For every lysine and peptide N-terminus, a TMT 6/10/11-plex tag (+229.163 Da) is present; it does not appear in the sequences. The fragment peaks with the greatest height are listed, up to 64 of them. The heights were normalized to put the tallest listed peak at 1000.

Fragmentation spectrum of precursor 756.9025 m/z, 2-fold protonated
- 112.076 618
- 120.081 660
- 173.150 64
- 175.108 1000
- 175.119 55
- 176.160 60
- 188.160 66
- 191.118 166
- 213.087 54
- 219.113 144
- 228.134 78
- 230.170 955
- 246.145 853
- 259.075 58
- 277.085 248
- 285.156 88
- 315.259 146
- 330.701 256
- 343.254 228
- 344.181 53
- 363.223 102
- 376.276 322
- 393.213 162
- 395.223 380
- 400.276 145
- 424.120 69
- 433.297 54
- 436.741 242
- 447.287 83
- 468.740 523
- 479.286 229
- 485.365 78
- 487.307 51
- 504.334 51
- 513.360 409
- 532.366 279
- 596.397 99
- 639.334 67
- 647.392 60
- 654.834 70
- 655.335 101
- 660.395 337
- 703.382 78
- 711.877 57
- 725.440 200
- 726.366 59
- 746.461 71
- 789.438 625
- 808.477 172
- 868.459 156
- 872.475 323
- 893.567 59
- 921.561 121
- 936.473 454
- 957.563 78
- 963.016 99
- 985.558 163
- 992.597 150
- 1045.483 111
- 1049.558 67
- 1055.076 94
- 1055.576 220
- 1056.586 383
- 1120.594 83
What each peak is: 175.119 -> y1, 343.254 -> b1, 400.276 -> b2, 513.360 -> b3, 660.395 -> b4, 789.438 -> b5, 936.473 -> b6, 1049.558 -> b7, 1120.594 -> b8, 596.397 -> b4-CH4SO, 725.440 -> b5-CH4SO, 872.475 -> b6-CH4SO, 985.558 -> b7-CH4SO, 315.259 -> a1, 485.365 -> a3, 424.120 -> internal M[Oxidation]EM[Oxidation], 120.081 -> Imm-F, 230.170 -> intact tag
Top candidate: LGLM[Oxidation]EM[Oxidation]IAFAR - secure, 99%
Modifications: oxidation on M4 and oxidation on M6; Elemental formula: C64[13C]4H114N15[15N]O18S2; Error: -9.1 ppm; Backbone bonds with an ion: 9 of 10; Measured neutral mass: 1511.790 Da; Residues the ladder does not order: F9-A10

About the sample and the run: Material from Equus caballus was analysed. The sample: strain: Warmblood; material: gluteus medius muscle; mixed groups: myofibrillar myopathy and control horses in one TMT10 set; extract: RIPA buffer protein extract, tryptic peptides. Protein digestion was performed with trypsin. Measurements were performed with Q Exactive HF as the instrument.